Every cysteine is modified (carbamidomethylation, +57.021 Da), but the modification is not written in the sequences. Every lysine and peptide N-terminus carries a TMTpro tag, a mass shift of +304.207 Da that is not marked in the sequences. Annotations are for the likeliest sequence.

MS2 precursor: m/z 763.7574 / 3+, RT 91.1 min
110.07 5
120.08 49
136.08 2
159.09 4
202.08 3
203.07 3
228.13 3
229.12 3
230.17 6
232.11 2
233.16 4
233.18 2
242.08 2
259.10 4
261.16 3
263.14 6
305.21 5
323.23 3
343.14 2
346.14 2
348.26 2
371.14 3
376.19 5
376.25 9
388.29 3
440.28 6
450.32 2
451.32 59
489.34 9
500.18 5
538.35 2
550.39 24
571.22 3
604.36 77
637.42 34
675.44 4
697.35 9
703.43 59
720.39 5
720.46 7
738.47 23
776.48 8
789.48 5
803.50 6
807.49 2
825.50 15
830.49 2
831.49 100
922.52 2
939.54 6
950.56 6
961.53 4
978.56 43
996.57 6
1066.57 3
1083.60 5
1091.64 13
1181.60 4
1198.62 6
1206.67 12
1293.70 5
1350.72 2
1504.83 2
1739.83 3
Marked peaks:
m/z 451.32: y1 +K
m/z 550.39: y2 +V
m/z 637.42: y3 +S
m/z 738.47: y4 +T
m/z 825.50: y5 +S
m/z 939.54: y6 +N
m/z 996.57: y7 +G
m/z 1083.60: y8 +S
m/z 1198.62: y9 +D
m/z 376.25: b1 +A
m/z 489.34: b2 +L
m/z 604.36: b3 +D
m/z 703.43: b4 +V
m/z 831.49: b5 +Q
m/z 978.56: b6 +F
m/z 1091.64: b7 +L
m/z 1206.67: b8 +D
m/z 1293.70: b9 +S
m/z 1350.72: b10 +G
m/z 720.46: y4-H2O
m/z 807.49: y5-H2O
m/z 922.52: y6-NH3
m/z 1066.57: y8-NH3
m/z 1181.60: y9-NH3
m/z 961.53: b6-NH3
m/z 348.26: a1
m/z 675.44: a4
m/z 803.50: a5
m/z 950.56: a6
m/z 202.08: NS internal
m/z 203.07: DS internal
m/z 228.13: VQ internal
m/z 229.12: LD internal
m/z 233.16: FL-CO internal
m/z 259.10: SGN internal
m/z 261.16: FL internal
m/z 346.14: SGNS internal
m/z 376.19: FLD internal
m/z 120.08: imm F
m/z 305.21: tag ion
Proposed sequence: ALDVQFLDSGNSTSVK [99%]
Modifications: only the fixed ones
Monoisotopic mass: 2288.2509 Da
Bond coverage: 15 of 15
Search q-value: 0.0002
Source protein: Tudor domain-containing protein 7 (Tdrd7, Q9R1R4)
Protein positions: 746-761
Organism: Rattus norvegicus
Order not shown by the fragments: none

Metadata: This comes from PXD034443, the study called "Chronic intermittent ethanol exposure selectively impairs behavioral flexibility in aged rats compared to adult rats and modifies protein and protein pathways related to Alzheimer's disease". The biological material was derived from Rattus norvegicus. Experimental condition: material: hippocampus; time: young adult (8 weeks old at start); tmt mix: ethanol gavage and water gavage rats; fraction: 5. The digestion used trypsin. Tandem mass spectra were obtained on Q Exactive HF.